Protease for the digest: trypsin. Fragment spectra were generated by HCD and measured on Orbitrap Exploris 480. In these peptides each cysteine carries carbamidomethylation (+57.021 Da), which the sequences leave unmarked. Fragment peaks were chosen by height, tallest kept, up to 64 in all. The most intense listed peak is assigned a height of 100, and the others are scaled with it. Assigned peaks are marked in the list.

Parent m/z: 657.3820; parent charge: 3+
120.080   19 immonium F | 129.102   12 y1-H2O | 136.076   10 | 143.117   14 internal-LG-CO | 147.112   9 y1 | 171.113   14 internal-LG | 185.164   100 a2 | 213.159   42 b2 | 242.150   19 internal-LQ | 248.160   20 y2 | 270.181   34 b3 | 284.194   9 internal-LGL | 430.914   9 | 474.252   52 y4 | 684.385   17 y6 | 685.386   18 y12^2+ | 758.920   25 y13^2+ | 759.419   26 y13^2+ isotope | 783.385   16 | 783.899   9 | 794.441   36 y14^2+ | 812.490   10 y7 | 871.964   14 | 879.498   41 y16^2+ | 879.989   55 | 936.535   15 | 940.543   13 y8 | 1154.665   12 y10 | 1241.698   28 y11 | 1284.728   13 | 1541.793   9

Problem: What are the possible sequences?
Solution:
- VLGLAFQSTLQKPIPETK (prob. 0.99)

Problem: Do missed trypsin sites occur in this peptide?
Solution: Zero missed sites.